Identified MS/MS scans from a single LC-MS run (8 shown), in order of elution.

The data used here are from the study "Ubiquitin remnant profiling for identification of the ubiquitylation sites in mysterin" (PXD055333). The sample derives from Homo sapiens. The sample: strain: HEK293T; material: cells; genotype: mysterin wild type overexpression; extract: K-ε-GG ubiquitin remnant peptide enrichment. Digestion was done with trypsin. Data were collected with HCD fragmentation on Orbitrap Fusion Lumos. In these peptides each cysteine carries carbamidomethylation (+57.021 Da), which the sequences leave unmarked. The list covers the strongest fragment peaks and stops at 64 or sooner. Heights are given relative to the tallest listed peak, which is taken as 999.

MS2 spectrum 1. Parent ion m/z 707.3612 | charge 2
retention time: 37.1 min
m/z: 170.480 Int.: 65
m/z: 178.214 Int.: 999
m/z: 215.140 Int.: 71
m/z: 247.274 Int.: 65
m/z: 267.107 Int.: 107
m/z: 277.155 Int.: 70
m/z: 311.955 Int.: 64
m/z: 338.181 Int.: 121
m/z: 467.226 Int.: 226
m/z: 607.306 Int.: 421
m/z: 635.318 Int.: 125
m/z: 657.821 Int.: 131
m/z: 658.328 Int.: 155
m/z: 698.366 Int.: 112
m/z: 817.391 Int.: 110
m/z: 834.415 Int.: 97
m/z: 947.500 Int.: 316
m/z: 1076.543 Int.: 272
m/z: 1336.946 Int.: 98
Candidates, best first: {"VTHELQAMK[GG]DK": "85%", "VTHELQAMKDK[GG]": "15%"}
Mods: a diglycine remnant of ubiquitin on K9
Monoisotopic mass: 1412.7082 Da
Precursor mass error: -0.2 ppm
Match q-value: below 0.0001
Interpreted peaks, assuming the first: 267.11 = int HE, 338.18 = b3, 467.23 = b4, 607.31 = y9(2+), 635.32 = y4, 817.39 = y6-NH3, 834.42 = y6, 947.50 = y7, 1076.54 = y8

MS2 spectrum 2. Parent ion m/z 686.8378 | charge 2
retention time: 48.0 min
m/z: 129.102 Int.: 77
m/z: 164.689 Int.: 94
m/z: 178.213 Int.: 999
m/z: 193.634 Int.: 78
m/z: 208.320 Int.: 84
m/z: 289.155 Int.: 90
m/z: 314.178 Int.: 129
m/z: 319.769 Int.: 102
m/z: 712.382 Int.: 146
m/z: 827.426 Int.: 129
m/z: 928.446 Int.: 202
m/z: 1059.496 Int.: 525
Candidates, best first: {"AK[GG]MTDFDRFK": "90%"}
Mods: a diglycine remnant of ubiquitin on K2
Monoisotopic mass: 1371.6605 Da
Precursor mass error: +0.4 ppm
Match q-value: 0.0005
Interpreted peaks: 129.10 = y1-H2O, 314.18 = b2, 712.38 = y5, 928.45 = y7, 1059.50 = y8

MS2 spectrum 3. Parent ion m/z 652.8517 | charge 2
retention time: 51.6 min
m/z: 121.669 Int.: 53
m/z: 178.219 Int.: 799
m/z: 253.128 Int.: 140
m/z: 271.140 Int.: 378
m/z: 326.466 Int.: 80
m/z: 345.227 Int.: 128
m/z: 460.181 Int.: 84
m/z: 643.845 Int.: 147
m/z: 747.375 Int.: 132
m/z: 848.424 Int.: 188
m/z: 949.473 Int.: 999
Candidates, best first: {"LK[GG]TTSWELGR": "90%"}
Mods: a diglycine remnant of ubiquitin on K2
Monoisotopic mass: 1303.6884 Da
Precursor mass error: +0.3 ppm
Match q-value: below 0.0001
Interpreted peaks: 345.23 = y3, 643.85 = p-H2O(2+), 747.38 = y6, 848.42 = y7, 949.47 = y8

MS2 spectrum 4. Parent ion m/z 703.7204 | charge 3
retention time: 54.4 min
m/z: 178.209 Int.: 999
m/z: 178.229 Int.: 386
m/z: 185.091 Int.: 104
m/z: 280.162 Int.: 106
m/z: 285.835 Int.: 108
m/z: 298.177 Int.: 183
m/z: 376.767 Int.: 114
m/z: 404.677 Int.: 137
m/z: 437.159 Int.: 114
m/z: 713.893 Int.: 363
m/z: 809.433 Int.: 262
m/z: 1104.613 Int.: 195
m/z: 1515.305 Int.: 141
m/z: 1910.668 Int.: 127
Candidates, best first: {"SPLLAGGSPPQPVVPAHK[GG]DK": "90%"}
Mods: a diglycine remnant of ubiquitin on K18
Monoisotopic mass: 2108.1378 Da
Precursor mass error: +0.7 ppm
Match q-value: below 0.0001
Interpreted peaks: 185.09 = b2, 280.16 = b3-H2O, 298.18 = b3, 713.89 = y12(2+), 809.43 = y6, 1104.61 = y9

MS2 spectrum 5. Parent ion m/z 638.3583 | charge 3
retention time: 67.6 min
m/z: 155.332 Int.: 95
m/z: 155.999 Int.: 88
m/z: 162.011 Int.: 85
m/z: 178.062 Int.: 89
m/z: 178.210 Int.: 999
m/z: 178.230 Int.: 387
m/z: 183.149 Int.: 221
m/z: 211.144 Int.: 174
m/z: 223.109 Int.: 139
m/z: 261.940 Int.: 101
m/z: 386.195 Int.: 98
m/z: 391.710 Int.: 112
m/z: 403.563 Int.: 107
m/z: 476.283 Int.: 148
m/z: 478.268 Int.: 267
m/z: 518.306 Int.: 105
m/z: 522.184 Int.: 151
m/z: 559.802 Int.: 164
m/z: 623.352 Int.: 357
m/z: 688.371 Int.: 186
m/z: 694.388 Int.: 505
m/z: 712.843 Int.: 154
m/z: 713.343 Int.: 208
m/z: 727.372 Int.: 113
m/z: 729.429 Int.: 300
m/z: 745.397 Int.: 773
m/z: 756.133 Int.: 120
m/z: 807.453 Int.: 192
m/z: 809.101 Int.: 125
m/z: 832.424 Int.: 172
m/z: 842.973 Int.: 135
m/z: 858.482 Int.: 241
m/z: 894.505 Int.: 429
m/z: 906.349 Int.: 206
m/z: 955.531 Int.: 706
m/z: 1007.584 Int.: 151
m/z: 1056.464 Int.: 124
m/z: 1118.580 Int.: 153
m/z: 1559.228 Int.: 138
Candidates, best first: {"QTPK[GG]LLYPLGGQTNLR": "90%"}
Mods: a diglycine remnant of ubiquitin on K4
Monoisotopic mass: 1912.0530 Da
Precursor mass error: +0.0 ppm
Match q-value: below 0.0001
Interpreted peaks: 478.27 = y9(2+), 559.80 = y10(2+), 688.37 = y6, 727.37 = y7-H2O, 729.43 = int PK[GG]LLY, 745.40 = y7, 858.48 = y8, 955.53 = y9, 1118.58 = y10

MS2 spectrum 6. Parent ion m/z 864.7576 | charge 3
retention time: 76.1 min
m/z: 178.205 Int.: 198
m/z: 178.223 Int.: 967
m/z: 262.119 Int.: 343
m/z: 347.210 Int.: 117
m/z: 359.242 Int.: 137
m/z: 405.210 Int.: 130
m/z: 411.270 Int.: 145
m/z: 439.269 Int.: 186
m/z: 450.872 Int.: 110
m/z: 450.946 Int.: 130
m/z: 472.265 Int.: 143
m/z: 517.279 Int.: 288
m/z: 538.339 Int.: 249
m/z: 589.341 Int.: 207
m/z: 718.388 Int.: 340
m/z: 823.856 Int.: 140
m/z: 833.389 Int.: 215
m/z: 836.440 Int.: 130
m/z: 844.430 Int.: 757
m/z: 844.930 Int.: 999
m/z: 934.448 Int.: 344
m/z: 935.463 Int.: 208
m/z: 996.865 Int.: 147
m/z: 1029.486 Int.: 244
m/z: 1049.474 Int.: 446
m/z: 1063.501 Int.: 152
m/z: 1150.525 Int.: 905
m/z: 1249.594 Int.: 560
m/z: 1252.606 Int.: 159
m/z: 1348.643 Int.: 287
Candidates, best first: {"GVFNVQMEPK[GG]VVTDTDETELAR": "90%"}
Mods: a diglycine remnant of ubiquitin on K10
Monoisotopic mass: 2591.2537 Da
Precursor mass error: -1.1 ppm
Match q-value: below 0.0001
Interpreted peaks: 262.12 = int FN, 359.24 = y3, 439.27 = int PK[GG]V, 517.28 = b5, 538.34 = int PK[GG]VV, 589.34 = y5, 833.39 = y7, 844.43 = y14(2+), 844.93 = y14(2+) isotope, 934.45 = y8, 1029.49 = y17-H2O(2+), 1049.47 = y9, 1150.53 = y10, 1249.59 = y11, 1348.64 = y12

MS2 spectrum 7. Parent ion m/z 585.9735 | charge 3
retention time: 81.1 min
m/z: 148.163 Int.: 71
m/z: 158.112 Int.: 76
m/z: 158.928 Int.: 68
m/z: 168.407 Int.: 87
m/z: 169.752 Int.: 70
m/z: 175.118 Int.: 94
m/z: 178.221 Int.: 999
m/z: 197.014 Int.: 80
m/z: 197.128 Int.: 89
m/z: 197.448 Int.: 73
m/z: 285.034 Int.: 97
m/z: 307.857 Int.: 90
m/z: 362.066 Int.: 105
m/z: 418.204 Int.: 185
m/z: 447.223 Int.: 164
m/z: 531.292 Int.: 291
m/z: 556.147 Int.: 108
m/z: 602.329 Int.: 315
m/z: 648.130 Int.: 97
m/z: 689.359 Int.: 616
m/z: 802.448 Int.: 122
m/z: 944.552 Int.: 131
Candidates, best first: {"[Gln->pyro-Glu]-QLIEK[GG]MNLSAIQDR": "90%"}
Mods: cyclisation to pyroglutamate on the N-terminus and a diglycine remnant of ubiquitin on K5
Monoisotopic mass: 1754.8985 Da
Precursor mass error: +0.1 ppm
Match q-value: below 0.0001
Interpreted peaks: 175.12 = y1, 197.13 = a2, 418.20 = y3, 531.29 = y4, 602.33 = y5, 689.36 = y6, 802.45 = y7

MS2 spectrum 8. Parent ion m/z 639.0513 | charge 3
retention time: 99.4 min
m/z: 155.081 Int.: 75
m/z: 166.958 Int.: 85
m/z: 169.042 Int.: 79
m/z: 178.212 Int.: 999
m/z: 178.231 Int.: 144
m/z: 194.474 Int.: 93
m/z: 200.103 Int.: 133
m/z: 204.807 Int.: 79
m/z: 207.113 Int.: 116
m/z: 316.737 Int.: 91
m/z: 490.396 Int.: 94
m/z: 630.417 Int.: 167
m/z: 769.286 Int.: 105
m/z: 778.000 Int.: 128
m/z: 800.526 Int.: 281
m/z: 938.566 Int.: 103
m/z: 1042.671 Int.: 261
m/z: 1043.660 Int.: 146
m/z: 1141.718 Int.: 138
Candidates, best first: {"GAAYGLAGLVK[GG]GLGILSLK": "90%"}
Mods: a diglycine remnant of ubiquitin on K11
Monoisotopic mass: 1914.1302 Da
Precursor mass error: +1.0 ppm
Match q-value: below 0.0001
Interpreted peaks: 200.10 = b3, 630.42 = y6, 800.53 = y8, 1042.67 = y9, 1141.72 = y10